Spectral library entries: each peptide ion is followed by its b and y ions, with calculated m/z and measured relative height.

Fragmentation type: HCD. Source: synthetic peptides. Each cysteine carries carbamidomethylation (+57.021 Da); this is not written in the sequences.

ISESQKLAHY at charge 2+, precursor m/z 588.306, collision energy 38
mass=182.081 y=1000 annotation=y_1
mass=201.123 y=347 annotation=b_2
mass=319.140 y=800 annotation=y_2
mass=390.177 y=318 annotation=y_3
mass=423.727 y=247 annotation=y_7++
mass=503.261 y=222 annotation=y_4
mass=531.764 y=248 annotation=y_9++
mass=631.356 y=294 annotation=y_5
mass=673.352 y=198 annotation=b_6
mass=759.415 y=80 annotation=y_6
mass=846.447 y=341 annotation=y_7
mass=857.473 y=84 annotation=b_8
mass=975.489 y=177 annotation=y_8
mass=1062.521 y=313 annotation=y_9

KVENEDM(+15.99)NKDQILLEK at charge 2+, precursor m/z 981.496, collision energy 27
mass=147.113 y=48 annotation=y_1
mass=276.155 y=252 annotation=y_2
mass=357.213 y=248 annotation=b_3
mass=389.239 y=712 annotation=y_3
mass=502.324 y=693 annotation=y_4
mass=600.299 y=198 annotation=b_5
mass=615.408 y=136 annotation=y_5
mass=715.326 y=492 annotation=b_6
mass=730.838 y=228 annotation=b_12++
mass=743.466 y=344 annotation=y_6
mass=787.380 y=439 annotation=b_13++
mass=803.393 y=99 annotation=y_13++
mass=843.922 y=700 annotation=b_14++
mass=858.493 y=122 annotation=y_7
mass=867.914 y=678 annotation=y_14++
mass=908.443 y=1000 annotation=b_15++
mass=917.449 y=684 annotation=y_15++
mass=986.588 y=106 annotation=y_8
mass=1104.499 y=250 annotation=b_9
mass=1219.526 y=250 annotation=b_10
mass=1247.666 y=290 annotation=y_10
mass=1362.693 y=178 annotation=y_11
mass=1460.669 y=290 annotation=b_12
mass=1573.753 y=294 annotation=b_13
mass=1686.837 y=140 annotation=b_14

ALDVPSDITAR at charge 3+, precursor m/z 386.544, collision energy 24
mass=175.119 y=342 annotation=y_1
mass=185.128 y=243 annotation=b_2
mass=246.156 y=45 annotation=y_2
mass=300.155 y=272 annotation=b_3
mass=347.204 y=203 annotation=y_3
mass=380.203 y=1000 annotation=y_7++
mass=399.224 y=102 annotation=b_4
mass=429.738 y=45 annotation=y_8++
mass=460.288 y=132 annotation=y_4
mass=575.315 y=152 annotation=y_5
mass=662.347 y=187 annotation=y_6
mass=759.400 y=218 annotation=y_7

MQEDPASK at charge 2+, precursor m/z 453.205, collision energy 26
mass=147.113 y=29 annotation=y_1
mass=234.145 y=94 annotation=y_2
mass=260.106 y=582 annotation=b_2
mass=387.685 y=188 annotation=y_7++
mass=389.149 y=30 annotation=b_3
mass=402.235 y=588 annotation=y_4
mass=504.176 y=139 annotation=b_4
mass=517.262 y=160 annotation=y_5
mass=646.304 y=1000 annotation=y_6
mass=774.363 y=459 annotation=y_7

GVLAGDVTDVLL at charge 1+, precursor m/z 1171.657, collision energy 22
mass=245.186 y=2 annotation=y_2
mass=270.181 y=8 annotation=b_3
mass=341.218 y=10 annotation=b_4
mass=398.240 y=6 annotation=b_5
mass=513.267 y=41 annotation=b_6
mass=560.329 y=12 annotation=y_5
mass=612.335 y=186 annotation=b_7
mass=659.397 y=18 annotation=y_6
mass=713.383 y=109 annotation=b_8
mass=774.424 y=5 annotation=y_7
mass=828.410 y=240 annotation=b_9
mass=831.446 y=28 annotation=y_8
mass=902.483 y=41 annotation=y_9
mass=927.478 y=1000 annotation=b_10
mass=1015.567 y=53 annotation=y_10
mass=1040.562 y=670 annotation=b_11

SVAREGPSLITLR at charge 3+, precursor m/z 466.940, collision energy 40
mass=175.119 y=884 annotation=y_1
mass=187.108 y=229 annotation=b_2
mass=258.145 y=94 annotation=b_3
mass=288.203 y=209 annotation=y_2
mass=300.659 y=32 annotation=b_6++
mass=389.251 y=880 annotation=y_3
mass=414.246 y=30 annotation=b_4
mass=502.335 y=766 annotation=y_4
mass=543.289 y=60 annotation=b_5
mass=556.309 y=31 annotation=b_11++
mass=571.338 y=40 annotation=y_10++
mass=600.310 y=368 annotation=b_6
mass=606.857 y=1000 annotation=y_11++
mass=615.419 y=204 annotation=y_5
mass=656.391 y=74 annotation=y_12++
mass=697.363 y=47 annotation=b_7
mass=702.451 y=175 annotation=y_6
mass=784.395 y=269 annotation=b_8
mass=799.504 y=57 annotation=y_7
mass=856.525 y=83 annotation=y_8
mass=897.479 y=102 annotation=b_9
mass=985.568 y=90 annotation=y_9

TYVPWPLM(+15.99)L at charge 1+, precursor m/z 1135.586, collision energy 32
mass=265.118 y=105 annotation=b_2
mass=279.137 y=417 annotation=y_2
mass=364.187 y=28 annotation=b_3
mass=392.221 y=102 annotation=y_3
mass=461.239 y=40 annotation=b_4
mass=489.274 y=1000 annotation=y_4
mass=647.319 y=7 annotation=b_5
mass=675.353 y=90 annotation=y_5
mass=744.372 y=13 annotation=b_6
mass=772.406 y=233 annotation=y_6
mass=857.456 y=9 annotation=b_7
mass=871.475 y=19 annotation=y_7